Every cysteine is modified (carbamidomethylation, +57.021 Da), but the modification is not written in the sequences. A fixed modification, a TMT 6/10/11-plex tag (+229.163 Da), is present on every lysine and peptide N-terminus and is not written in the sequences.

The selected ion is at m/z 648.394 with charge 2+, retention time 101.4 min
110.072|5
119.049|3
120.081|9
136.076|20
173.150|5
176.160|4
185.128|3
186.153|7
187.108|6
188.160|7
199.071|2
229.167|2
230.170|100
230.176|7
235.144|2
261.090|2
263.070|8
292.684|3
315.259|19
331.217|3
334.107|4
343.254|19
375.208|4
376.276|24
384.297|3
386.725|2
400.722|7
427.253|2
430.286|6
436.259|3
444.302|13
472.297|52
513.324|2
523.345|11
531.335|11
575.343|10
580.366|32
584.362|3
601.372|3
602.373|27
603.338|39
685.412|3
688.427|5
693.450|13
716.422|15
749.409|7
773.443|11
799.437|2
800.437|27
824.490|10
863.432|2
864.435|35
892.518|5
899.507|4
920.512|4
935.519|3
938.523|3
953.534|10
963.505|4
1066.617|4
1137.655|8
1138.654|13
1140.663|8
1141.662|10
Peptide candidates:
1. LEMIGFK (firm)
Modifications: only the fixed ones
Molecular formula: C55[13C]8H104N10[15N]2O14S
Calculated monoisotopic mass: 1294.7725 Da
Share of listed intensity explained: 58%
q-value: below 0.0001
Protein match: Conserved oligomeric Golgi complex subunit 2 (COG2, Q14746)
Protein positions: 538-544
Neutral mass: 1294.773 Da
Identified fragments: 230.170 (intact tag) | 472.297 (b2) | 603.338 (b3) | 580.366 (y3) | 376.276 (y1) | 315.259 (a1) | 343.254 (b1) | 716.422 (b4) | 444.302 (a2) | 693.450 (y4) | 773.443 (b5) | 523.345 (y2) | 824.490 (y5) | 575.343 (a3) | 953.534 (y6) | 120.081 (imm F) | 688.427 (a4) | 892.518 (a6) | 920.512 (b6) | 935.519 (y6-H2O) | 261.090 (EM internal)

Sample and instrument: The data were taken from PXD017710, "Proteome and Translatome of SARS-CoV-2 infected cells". This sample is of Homo sapiens origin. The sample: run type: fraction series; material: cells; fraction: 7. Proteolysis was carried out with trypsin. Acquisition details: instrument Q Exactive HF, fragmentation HCD.